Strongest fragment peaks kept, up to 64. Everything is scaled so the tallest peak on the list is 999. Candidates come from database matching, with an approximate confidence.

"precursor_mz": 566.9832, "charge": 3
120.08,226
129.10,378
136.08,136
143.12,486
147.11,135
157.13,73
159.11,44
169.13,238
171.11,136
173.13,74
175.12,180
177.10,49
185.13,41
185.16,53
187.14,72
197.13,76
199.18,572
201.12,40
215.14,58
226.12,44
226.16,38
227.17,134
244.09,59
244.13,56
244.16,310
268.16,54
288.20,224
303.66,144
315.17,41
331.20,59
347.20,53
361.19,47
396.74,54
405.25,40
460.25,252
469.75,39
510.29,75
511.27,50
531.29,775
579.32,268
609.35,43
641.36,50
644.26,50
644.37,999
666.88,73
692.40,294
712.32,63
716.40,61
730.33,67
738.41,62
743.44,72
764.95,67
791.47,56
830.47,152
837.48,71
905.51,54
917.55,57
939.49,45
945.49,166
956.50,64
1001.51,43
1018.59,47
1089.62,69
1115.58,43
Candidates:
  LIDKNGIDSVLAD[Carbamidomethyl]LR - 90%
Chemical formula: C73H127N21O25
Calculated mass: 1697.9312 Da
Share of listed intensity explained: 52%
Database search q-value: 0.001
Residues the ladder does not order: D3-G6
What each peak is:
  644.37 y5
  531.29 y4
  199.18 a2
  143.12 int GI-CO
  460.25 y3
  288.20 y2
  175.12 y1
  945.49 y8
  830.47 y7
  171.11 int GI
  227.17 b2
  157.13 int LA-CO
  743.44 y6
  956.50 b9
  244.09 int AD[Carbamidomethyl]
  244.13 int DK
  641.36 b6
  185.13 int LA
  469.75 b9-H2O^2

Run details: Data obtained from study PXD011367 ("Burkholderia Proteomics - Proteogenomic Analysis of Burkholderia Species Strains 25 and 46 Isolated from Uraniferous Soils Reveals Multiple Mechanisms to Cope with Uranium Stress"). Sample from Burkholderia sp. H5.7(2011). Proteins were cut into peptides with trypsin. Acquired on Q Exactive.